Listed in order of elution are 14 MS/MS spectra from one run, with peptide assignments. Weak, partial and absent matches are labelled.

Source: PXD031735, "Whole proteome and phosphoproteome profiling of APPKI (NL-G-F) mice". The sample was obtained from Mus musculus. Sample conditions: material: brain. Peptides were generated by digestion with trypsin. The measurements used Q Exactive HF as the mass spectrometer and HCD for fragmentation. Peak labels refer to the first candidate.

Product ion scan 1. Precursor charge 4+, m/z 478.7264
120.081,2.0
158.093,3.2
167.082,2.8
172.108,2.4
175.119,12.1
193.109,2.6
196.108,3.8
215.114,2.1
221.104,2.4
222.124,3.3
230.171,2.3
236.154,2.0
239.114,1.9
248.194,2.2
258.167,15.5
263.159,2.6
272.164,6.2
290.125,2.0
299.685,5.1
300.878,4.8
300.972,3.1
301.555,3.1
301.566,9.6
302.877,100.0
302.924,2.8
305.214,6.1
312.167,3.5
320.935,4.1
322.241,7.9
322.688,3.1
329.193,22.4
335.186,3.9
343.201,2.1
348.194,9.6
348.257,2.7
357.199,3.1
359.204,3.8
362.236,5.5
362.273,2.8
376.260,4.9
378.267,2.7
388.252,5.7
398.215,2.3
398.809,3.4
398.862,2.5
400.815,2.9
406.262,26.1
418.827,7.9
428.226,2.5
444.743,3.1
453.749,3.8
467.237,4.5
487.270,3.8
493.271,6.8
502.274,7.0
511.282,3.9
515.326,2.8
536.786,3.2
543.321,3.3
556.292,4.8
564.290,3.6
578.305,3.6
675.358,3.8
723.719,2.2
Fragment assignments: 175.119 = y1 +R, 329.193 = y3 +PG, 406.262 = b1 +(+304.21)-T, 543.321 = b2 +H, 272.164 = b2++, 322.688 = b3++ +T, 158.093 = y1-NH3, 215.114 = y2-NH3, 312.167 = y3-NH3, 398.215 = y4-H3PO4, 453.749 = y9-H3PO4++, 502.274 = y10-H3PO4++, 263.159 = b2-H2O++, 357.199 = b4-H3PO4++, 378.267 = a1, 515.326 = a2, 305.214 = intact tag
Assignment: (+304.21)-THTS(+79.97)PPRAPSS(+79.97)PGR, high; alternatively (+304.21)-THTS(+79.97)PPRAPS(+79.97)SPGR, very low; alternatively (+304.21)-THT(+79.97)SPPRAPSS(+79.97)PGR, very low
The fragments leave the site open.
Organism: Mus musculus

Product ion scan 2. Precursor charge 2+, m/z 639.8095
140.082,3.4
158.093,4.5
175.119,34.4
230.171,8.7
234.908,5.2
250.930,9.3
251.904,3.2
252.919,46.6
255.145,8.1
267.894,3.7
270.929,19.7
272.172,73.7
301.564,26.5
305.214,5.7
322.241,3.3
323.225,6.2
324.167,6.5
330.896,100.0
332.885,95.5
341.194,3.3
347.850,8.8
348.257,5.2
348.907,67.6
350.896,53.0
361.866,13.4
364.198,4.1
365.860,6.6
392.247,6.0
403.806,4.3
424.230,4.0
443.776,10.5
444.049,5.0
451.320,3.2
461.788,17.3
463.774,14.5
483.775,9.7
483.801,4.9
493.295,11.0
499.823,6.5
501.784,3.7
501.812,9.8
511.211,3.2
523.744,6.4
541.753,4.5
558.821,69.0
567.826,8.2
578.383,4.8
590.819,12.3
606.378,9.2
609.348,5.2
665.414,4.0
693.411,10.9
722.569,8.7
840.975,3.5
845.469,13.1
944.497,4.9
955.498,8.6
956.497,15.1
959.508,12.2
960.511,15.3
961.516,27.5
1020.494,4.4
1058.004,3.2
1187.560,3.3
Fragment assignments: 175.119 = y1 +R, 272.172 = y2 +P, 392.247 = b1 +(+304.21)-S, 493.295 = b2 +T, 606.378 = b3 +L, 693.411 = b4 +S, 158.093 = y1-NH3, 255.145 = y2-NH3, 341.194 = y3-H3PO4, 578.383 = a3, 665.414 = a4, 590.819 = prec-H3PO4++, 305.214 = intact tag
Assignment: (+304.21)-STLSM(+15.99)S(+79.97)PR, very high
Organism: Mus musculus

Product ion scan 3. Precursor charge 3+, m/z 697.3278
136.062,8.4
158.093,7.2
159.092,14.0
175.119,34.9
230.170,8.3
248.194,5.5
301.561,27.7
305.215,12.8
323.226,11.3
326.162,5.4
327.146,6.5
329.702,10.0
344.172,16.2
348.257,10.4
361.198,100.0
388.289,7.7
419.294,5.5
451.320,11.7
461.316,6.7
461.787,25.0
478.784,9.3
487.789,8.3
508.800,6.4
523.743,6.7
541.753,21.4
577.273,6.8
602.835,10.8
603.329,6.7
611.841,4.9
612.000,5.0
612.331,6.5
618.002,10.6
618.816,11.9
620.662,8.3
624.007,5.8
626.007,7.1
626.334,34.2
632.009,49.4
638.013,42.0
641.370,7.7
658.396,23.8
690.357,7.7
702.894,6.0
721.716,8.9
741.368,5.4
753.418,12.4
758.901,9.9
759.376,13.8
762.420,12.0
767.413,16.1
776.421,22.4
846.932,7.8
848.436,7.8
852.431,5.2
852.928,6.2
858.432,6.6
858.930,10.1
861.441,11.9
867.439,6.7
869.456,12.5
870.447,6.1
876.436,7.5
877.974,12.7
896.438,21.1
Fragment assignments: 175.119 = y1 +R, 361.198 = y2 +W, 577.273 = y4 +SE, 690.357 = y5 +I, 461.316 = b1 +(+304.21)-R, 158.093 = y1-NH3, 344.172 = y2-NH3, 759.376 = y6-H3PO4, 896.438 = y7-H3PO4, 618.816 = y10-H3PO4++, 658.396 = b4-H3PO4, 329.702 = b4-H3PO4++, 159.092 = immonium W, 305.215 = intact tag
Assignment: (+304.21)-RGAS(+79.97)PSRHS(+79.97)ISEWR, high; alternatively (+304.21)-RGAS(+79.97)PSRHSIS(+79.97)EWR, very low
The fragments leave the site open.
Organism: Mus musculus

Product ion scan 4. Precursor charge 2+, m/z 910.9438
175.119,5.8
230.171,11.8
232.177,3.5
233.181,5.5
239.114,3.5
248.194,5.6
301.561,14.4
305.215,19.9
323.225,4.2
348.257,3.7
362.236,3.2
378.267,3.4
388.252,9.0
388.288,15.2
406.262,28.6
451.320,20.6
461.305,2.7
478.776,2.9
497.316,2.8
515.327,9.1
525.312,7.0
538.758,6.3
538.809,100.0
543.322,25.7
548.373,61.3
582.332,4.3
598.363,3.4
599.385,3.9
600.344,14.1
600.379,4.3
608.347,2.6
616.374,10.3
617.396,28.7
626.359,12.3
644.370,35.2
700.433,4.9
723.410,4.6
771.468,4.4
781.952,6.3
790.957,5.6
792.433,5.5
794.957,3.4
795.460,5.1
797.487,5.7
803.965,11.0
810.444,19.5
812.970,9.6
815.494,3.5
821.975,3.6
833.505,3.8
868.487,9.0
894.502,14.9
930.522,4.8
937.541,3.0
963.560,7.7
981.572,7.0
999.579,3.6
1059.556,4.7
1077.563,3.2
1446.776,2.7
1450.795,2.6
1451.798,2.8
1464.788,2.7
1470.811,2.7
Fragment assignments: 451.320 = y1 +K(+304.21), 548.373 = y2 +P, 406.262 = b1 +(+304.21)-T, 543.322 = b2 +H, 644.370 = b3 +T, 617.396 = y3-H3PO4, 815.494 = y5-H3PO4, 525.312 = b2-H2O, 626.359 = b3-H2O, 723.410 = b4-H2O, 810.444 = b5-H3PO4, 378.267 = a1, 515.327 = a2, 616.374 = a3, 239.114 = int(HT), 305.215 = intact tag
Assignment: (+304.21)-THTPS(+79.97)PTS(+79.97)PK(+304.21), moderate; alternatively (+304.21)-THT(+79.97)PSPTS(+79.97)PK(+304.21), very low
The fragments leave the site open.
Organism: Mus musculus

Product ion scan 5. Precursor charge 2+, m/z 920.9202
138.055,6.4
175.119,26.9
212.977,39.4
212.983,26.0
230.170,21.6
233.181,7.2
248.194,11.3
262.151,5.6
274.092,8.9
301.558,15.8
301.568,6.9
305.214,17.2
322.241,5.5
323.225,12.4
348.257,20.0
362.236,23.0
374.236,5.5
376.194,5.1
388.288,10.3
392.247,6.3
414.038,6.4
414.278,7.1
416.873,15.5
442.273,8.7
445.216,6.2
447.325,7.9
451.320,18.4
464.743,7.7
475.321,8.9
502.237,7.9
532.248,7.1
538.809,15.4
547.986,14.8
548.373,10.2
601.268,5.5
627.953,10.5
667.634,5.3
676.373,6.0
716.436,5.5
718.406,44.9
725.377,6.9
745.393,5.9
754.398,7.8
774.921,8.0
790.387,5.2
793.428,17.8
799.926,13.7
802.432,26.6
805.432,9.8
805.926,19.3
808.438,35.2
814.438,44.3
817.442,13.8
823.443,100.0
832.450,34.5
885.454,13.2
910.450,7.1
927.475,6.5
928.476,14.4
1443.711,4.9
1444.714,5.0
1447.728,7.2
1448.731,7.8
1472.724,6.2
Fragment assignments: 175.119 = y1 +R, 262.151 = y2 +S, 376.194 = y3 +N, 362.236 = b1 +(+304.21)-G, 475.321 = b2 +L, 718.406 = b4 +QD, 445.216 = y4-H3PO4, 532.248 = y5-H3PO4, 447.325 = a2, 305.214 = intact tag
Assignment: (+304.21)-GLQDGLRS(+79.97)SS(+79.97)NSR, moderate; alternatively (+304.21)-GLQDGLRS(+79.97)S(+79.97)SNSR, very low; alternatively (+304.21)-GLQDGLRSS(+79.97)S(+79.97)NSR, very low
The fragments leave the site open.
Organism: Mus musculus

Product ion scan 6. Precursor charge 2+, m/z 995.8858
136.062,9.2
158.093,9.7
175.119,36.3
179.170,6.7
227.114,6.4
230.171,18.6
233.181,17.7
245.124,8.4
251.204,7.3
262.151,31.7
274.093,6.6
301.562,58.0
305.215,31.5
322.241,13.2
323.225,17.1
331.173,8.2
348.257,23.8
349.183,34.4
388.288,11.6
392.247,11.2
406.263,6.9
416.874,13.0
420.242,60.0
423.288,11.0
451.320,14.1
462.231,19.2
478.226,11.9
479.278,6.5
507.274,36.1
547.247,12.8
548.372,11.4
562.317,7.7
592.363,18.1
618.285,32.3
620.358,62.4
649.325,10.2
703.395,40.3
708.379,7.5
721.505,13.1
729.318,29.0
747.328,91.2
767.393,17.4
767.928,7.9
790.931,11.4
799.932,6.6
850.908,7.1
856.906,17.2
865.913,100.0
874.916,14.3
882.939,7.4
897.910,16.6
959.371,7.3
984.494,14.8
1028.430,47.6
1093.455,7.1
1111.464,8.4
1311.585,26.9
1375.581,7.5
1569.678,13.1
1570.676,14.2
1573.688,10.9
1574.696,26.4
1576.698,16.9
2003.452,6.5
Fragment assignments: 175.119 = y1 +R, 262.151 = y2 +S, 349.183 = y3 +S, 478.226 = y4 +E, 420.242 = b1 +(+304.21)-D, 507.274 = b2 +S, 620.358 = b3 +L, 767.393 = b4 +M(+15.99), 158.093 = y1-NH3, 245.124 = y2-NH3, 331.173 = y3-H2O, 547.247 = y5-H3PO4, 618.285 = y6-H3PO4, 747.328 = y7-H3PO4, 703.395 = b4-CH4SO, 392.247 = a1, 479.278 = a2, 592.363 = a3, 305.215 = intact tag
Assignment: (+304.21)-DSLM(+15.99)PS(+79.97)DEAS(+79.97)ESSR, very high
Organism: Mus musculus

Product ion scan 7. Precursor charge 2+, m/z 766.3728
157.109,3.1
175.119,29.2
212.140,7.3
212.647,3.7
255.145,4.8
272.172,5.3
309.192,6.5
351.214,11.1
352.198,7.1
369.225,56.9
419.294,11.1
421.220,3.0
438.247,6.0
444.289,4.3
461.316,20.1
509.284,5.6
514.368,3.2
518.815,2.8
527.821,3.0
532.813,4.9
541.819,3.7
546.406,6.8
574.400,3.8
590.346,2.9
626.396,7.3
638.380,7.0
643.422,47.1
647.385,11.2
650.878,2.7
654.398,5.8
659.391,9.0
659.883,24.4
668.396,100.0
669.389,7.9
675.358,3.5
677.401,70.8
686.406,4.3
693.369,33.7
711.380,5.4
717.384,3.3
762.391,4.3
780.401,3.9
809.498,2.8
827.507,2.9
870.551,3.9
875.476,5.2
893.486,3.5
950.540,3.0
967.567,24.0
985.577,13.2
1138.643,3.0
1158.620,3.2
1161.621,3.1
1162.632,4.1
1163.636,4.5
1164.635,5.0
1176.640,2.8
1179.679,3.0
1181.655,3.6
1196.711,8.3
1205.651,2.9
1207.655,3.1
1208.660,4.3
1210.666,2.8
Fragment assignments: 175.119 = y1 +R, 272.172 = y2 +P, 369.225 = y3 +P, 461.316 = b1 +(+304.21)-R, 574.400 = b2 +L, 157.109 = y1-H2O, 255.145 = y2-NH3, 351.214 = y3-H2O, 352.198 = y3-NH3, 438.247 = y4-H3PO4, 509.284 = y5-H3PO4, 693.369 = y7-H3PO4, 643.422 = b3-H3PO4, 827.507 = b5-H3PO4, 546.406 = a2, 717.384 = prec-H3PO4++
Assignment: (+304.21)-RLS(+79.97)PSAS(+79.97)PPR, very high
Organism: Mus musculus

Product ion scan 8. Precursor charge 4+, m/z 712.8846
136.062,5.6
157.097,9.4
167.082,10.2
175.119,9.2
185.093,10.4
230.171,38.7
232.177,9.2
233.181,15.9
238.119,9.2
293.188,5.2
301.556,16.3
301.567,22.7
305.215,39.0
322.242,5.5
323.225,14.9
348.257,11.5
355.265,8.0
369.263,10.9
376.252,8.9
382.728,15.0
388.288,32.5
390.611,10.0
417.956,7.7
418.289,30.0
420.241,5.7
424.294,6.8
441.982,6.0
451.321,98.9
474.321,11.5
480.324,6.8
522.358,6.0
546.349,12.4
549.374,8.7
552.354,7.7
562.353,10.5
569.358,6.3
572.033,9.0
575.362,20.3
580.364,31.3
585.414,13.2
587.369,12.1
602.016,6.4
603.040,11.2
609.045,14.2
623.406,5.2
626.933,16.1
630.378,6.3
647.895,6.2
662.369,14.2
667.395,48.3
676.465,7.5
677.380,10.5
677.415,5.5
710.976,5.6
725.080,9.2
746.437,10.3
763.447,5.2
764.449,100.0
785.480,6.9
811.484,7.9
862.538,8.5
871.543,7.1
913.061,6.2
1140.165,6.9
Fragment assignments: 451.321 = y1 +K(+304.21), 580.364 = y2 +E, 667.395 = y3 +S, 764.449 = y4 +P, 382.728 = y4++, 369.263 = b1++ +(+304.21)-K(+304.21), 585.414 = b2++ +K(+304.21), 390.611 = b2+++, 562.353 = y2-H2O, 746.437 = y4-H2O, 626.933 = b3-H3PO4++, 676.465 = b4-H3PO4++, 305.215 = intact tag
Assignment: (+304.21)-K(+304.21)K(+304.21)T(+79.97)VS(+79.97)FSSM(+15.99)PSEK(+304.21), low; alternatively (+304.21)-K(+304.21)K(+304.21)T(+79.97)VSFS(+79.97)SM(+15.99)PSEK(+304.21), very low; alternatively (+304.21)-K(+304.21)K(+304.21)T(+79.97)VSFSS(+79.97)M(+15.99)PSEK(+304.21), very low
The fragments leave the site open.
Organism: Mus musculus

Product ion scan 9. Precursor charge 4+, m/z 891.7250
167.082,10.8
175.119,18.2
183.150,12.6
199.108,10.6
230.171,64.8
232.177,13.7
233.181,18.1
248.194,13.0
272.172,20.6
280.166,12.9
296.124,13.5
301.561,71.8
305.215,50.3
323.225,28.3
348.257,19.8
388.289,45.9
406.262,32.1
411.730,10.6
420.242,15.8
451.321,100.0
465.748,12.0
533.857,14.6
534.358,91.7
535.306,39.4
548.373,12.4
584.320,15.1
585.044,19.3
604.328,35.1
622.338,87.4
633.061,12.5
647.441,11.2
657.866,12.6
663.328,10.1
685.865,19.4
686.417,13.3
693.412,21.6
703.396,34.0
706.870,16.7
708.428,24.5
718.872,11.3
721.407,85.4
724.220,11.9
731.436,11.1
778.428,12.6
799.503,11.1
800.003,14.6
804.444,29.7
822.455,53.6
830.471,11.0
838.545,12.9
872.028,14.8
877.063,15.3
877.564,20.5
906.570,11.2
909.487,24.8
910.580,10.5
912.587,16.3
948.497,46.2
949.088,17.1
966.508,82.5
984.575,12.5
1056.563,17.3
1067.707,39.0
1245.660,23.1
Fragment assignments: 451.321 = y1 +K(+304.21), 1067.707 = y4 +PSK(+304.21), 534.358 = y4++, 948.497 = y18+++, 406.262 = b1 +(+304.21)-T, 535.306 = b2 +E, 622.338 = b3 +S, 721.407 = b4 +V, 822.455 = b5 +T, 909.487 = b6 +S, 966.508 = b7 +G, 877.063 = y8-H3PO4++, 949.088 = y10-H3PO4++, 604.328 = b3-H2O, 703.396 = b4-H2O, 804.444 = b5-H2O, 1245.660 = b10-H3PO4, 693.412 = a4, 305.215 = intact tag, 877.564 = y8-H3PO4++ iso1
Assignment: (+304.21)-TESVTSGPLS(+79.97)PEGSPSK(+304.21)S(+79.97)PSK(+304.21)K(+304.21), high; alternatively (+304.21)-TESVTSGPLS(+79.97)PEGSPS(+79.97)K(+304.21)SPSK(+304.21)K(+304.21), very low
The fragments leave the site open.
Organism: Mus musculus

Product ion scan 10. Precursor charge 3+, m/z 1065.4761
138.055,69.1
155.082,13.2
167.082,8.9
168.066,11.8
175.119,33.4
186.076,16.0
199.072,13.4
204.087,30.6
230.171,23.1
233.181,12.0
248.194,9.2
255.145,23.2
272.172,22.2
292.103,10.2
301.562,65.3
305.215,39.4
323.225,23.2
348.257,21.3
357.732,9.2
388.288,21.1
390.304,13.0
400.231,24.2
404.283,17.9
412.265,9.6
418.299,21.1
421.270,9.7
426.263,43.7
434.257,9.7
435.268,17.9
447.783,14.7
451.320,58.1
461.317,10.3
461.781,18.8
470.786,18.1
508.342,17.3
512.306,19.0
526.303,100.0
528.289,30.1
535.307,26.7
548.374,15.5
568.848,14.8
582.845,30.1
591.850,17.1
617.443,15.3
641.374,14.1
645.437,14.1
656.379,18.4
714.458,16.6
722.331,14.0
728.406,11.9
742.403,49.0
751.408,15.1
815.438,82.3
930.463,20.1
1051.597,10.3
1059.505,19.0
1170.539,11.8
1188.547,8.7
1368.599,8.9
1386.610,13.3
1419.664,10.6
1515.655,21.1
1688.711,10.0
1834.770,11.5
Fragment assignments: 175.119 = y1 +R, 272.172 = y2 +P, 400.231 = y4 +GA, 528.289 = y6 +GA, 641.374 = y7 +L, 728.406 = y8 +S, 815.438 = y9 +S, 930.463 = y10 +D, 1059.505 = y11 +E, 1188.547 = y12 +E, 461.317 = b1 +(+304.21)-R, 645.437 = b3 +AL, 323.225 = b3++, 255.145 = y2-NH3, 1170.539 = y12-H2O, 1386.610 = y14-H3PO4, 1515.655 = y15-H3PO4, 1834.770 = y18-H3PO4, 714.458 = b4-H3PO4, 357.732 = b4-H3PO4++, 426.263 = b5-H3PO4++, 461.781 = b6-H3PO4++, 1051.597 = b7-H3PO4, 526.303 = b7-H3PO4++, 582.845 = b8-H3PO4++, 656.379 = b9-H3PO4++, 742.403 = b11-H3PO4++, 617.443 = a3, 305.215 = intact tag
Assignment: (+304.21)-RALS(+79.97)HAELFGDES(+79.97)EEEDSSLGAGAPR, very high
Organism: Mus musculus

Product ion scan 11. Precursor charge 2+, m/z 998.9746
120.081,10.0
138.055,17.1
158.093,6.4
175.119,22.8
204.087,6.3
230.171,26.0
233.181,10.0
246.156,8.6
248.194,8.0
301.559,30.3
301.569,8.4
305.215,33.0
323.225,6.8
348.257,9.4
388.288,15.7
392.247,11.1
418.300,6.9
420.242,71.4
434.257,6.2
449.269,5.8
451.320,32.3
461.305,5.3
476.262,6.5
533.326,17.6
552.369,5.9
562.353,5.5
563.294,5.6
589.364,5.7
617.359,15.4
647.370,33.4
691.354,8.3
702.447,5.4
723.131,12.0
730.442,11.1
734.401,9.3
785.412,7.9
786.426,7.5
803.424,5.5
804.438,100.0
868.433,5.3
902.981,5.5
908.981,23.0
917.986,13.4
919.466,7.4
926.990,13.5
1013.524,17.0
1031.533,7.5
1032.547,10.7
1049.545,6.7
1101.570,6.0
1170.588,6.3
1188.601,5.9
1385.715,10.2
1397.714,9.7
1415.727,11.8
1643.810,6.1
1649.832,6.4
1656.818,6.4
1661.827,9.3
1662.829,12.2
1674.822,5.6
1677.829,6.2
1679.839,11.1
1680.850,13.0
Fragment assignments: 175.119 = y1 +R, 246.156 = y2 +A, 868.433 = y7, 420.242 = b1 +(+304.21)-D, 533.326 = b2 +L, 647.370 = b3 +N, 734.401 = b4 +S, 158.093 = y1-NH3, 476.262 = y4-CH4SO, 563.294 = y5-CH4SO, 691.354 = y6-CH4SO, 804.438 = y7-CH4SO, 919.466 = y8-CH4SO, 1032.547 = y9-CH4SO, 803.424 = b5-H3PO4, 1031.533 = b7-H3PO4, 392.247 = a1, 120.081 = immonium F, 305.215 = intact tag
Assignment: (+304.21)-DLNSS(+79.97)IDLQSFM(+15.99)AR, high
Organism: Mus musculus

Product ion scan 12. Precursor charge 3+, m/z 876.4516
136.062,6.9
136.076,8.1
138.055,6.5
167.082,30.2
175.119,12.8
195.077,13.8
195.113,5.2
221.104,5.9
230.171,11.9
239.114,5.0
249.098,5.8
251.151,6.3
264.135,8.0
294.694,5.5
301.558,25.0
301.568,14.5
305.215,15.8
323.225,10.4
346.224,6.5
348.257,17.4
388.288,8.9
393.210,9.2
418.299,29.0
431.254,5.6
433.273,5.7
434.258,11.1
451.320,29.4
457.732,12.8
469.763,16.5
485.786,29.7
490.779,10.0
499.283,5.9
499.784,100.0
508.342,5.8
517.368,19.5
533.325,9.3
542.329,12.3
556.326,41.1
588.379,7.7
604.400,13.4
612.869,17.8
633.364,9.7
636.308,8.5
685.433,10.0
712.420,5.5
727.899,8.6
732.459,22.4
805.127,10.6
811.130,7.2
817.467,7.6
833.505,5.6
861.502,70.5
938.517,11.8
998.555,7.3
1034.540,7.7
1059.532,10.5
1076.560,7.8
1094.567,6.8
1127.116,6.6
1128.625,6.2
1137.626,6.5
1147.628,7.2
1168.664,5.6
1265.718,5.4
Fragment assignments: 175.119 = y1 +R, 418.299 = b1 +(+304.21)-L, 517.368 = b2 +V, 604.400 = b3 +S, 732.459 = b4 +Q, 861.502 = b5 +E, 998.555 = b6 +H, 499.784 = b6++, 556.326 = b7++ +L, 612.869 = b8++ +L, 712.420 = y6-H3PO4, 938.517 = y8-H3PO4, 469.763 = y8-H3PO4++, 490.779 = b6-H2O++, 833.505 = a5, 251.151 = int(HL), 305.215 = intact tag
Assignment: (+304.21)-LVSQEHLLLSS(+79.97)PEALRQS(+79.97)R, high; alternatively (+304.21)-LVSQEHLLLS(+79.97)SPEALRQS(+79.97)R, very low
The fragments leave the site open.
Organism: Mus musculus

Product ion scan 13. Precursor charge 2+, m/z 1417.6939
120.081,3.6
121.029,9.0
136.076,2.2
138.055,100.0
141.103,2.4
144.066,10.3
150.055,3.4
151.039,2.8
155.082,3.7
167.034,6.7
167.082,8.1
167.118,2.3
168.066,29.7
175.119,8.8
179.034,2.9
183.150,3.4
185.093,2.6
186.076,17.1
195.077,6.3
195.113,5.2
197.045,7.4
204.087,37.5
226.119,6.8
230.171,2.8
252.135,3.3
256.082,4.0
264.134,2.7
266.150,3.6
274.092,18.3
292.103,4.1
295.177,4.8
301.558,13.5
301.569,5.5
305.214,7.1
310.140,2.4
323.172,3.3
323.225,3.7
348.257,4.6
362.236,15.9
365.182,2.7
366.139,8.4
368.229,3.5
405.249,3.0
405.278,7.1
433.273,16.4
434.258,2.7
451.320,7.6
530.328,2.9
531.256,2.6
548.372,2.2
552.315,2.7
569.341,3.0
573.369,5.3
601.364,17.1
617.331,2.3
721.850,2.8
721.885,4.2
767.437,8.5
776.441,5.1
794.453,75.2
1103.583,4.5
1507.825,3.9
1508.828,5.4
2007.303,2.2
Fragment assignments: 175.119 = y1 +R, 569.341 = y5, 794.453 = y7 +PQ, 1103.583 = y10 +PPD, 1507.825 = y14, 362.236 = b1 +(+304.21)-G, 433.273 = b2 +A, 530.328 = b3 +P, 601.364 = b4 +A, 368.229 = y3-NH3, 552.315 = y5-NH3, 776.441 = y7-H2O, 767.437 = b6-H3PO4, 405.278 = a2, 573.369 = a4, 266.150 = int(PAP), 310.140 = int(PPD), 323.172 = int(PQP), 405.249 = int(PPPL), 617.331 = int(PPLPPD), 305.214 = intact tag, 1508.828 = y14 iso1
Assignment: (+304.21)-GAPAPS(+79.97)PPTS(+79.97)PPPLPPDPQPSPLR, moderate; alternatively (+304.21)-GAPAPS(+79.97)PPT(+79.97)SPPPLPPDPQPSPLR, very low
The fragments leave the site open.
Organism: Mus musculus

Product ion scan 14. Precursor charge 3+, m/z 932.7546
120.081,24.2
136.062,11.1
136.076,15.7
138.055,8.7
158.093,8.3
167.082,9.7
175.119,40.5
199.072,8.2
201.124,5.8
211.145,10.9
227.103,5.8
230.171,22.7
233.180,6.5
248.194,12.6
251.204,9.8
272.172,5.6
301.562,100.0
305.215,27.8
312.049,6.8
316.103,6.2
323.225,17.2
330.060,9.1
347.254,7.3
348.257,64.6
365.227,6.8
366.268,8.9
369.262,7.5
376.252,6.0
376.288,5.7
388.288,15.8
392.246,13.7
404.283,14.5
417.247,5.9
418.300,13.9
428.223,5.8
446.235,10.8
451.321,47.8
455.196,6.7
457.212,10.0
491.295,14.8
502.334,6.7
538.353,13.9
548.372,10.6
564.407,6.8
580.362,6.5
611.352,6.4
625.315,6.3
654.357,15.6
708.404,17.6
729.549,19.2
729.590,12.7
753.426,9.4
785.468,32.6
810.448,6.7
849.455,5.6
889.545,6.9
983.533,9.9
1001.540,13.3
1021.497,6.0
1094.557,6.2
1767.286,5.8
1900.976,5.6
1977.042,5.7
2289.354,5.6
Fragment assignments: 175.119 = y1 +R, 502.334 = y4 +TIL, 785.468 = y6 +PW, 1001.540 = y8 +SE, 491.295 = b1 +(+304.21)-W, 654.357 = b2 +Y, 753.426 = b3 +V, 810.448 = b4 +G, 158.093 = y1-NH3, 983.533 = y8-H2O, 1094.557 = b7-H3PO4, 611.352 = int(PWTIL), 136.076 = immonium Y, 305.215 = intact tag
Assignment: (+304.21)-WYVGSQS(+79.97)PS(+79.97)SHDSEPWTILR, very low; alternatively (+304.21)-WYVGSQS(+79.97)PSS(+79.97)HDSEPWTILR, very low; alternatively (+304.21)-WYVGS(+79.97)QSPSS(+79.97)HDSEPWTILR, very low; alternatively (+304.21)-WYVGS(+79.97)QSPS(+79.97)SHDSEPWTILR, very low
The fragments leave the site open.